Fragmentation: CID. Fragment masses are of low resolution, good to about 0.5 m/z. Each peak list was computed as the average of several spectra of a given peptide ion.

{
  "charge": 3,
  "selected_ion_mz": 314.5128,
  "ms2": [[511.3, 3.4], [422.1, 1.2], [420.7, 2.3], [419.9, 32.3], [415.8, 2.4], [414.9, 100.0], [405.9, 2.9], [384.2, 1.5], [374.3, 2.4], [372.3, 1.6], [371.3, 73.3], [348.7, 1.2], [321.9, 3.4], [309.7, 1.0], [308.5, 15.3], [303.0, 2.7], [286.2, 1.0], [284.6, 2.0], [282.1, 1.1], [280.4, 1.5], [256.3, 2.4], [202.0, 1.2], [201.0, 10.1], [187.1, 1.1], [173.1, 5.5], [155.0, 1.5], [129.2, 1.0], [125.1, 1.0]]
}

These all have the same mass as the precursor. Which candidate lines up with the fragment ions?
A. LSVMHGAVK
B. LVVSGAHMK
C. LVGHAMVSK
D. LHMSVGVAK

Which one? A, LSVMHGAVK. A count of matched b and y ions gives 9 for A, 1 for B, 1 for C and 4 for D.

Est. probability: 0.99
Fragment ions: 173.1 a2 | 201.0 b2 | 256.3 y5(2+) | 284.6 b5(2+) | 308.5 precursor-18(3+) | 321.9 y6(2+) | 371.3 y7(2+) | 374.3 y4 | 405.9 y8-18(2+) | 414.9 y8(2+) | 511.3 y5